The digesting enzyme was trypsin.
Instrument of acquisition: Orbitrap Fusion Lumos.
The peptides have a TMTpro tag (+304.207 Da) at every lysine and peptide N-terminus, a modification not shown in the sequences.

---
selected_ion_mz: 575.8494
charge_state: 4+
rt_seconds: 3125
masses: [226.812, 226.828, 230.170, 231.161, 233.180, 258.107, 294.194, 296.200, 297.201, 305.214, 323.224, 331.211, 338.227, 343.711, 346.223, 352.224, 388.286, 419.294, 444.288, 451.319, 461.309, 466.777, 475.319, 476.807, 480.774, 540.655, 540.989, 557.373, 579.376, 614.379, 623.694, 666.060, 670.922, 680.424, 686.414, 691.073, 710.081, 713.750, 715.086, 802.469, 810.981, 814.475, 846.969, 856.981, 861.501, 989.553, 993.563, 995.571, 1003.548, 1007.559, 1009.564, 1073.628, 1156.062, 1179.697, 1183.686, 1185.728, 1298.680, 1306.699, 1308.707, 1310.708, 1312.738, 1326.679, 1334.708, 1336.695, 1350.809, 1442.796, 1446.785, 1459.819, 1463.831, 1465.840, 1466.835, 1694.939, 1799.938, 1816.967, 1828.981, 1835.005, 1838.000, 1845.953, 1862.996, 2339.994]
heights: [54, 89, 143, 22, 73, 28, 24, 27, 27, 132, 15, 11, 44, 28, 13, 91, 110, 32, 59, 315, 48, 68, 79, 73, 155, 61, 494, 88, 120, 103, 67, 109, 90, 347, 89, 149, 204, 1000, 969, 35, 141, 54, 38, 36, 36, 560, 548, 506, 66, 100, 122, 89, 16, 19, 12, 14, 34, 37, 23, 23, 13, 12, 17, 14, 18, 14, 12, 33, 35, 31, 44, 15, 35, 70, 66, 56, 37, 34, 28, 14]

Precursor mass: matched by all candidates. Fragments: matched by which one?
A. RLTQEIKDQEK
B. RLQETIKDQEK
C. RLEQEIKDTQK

Option C, RLEQEIKDTQK. Matched ions (b and y): 5 for A, 4 for B and 12 for C.

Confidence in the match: 99%
What each peak is:
231.161	b1²⁺
305.214	intact tag
343.711	b3-NH3²⁺
352.224	b3²⁺
451.319	y1
480.774	b5²⁺
540.989	b8³⁺
557.373	b2-NH3
579.376	y2
614.379	y5²⁺
670.922	y6²⁺
680.424	y3
686.414	b3-NH3
802.469	b8-NH3²⁺
810.981	b8²⁺
814.475	b4-NH3
861.501	b9²⁺
1073.628	b6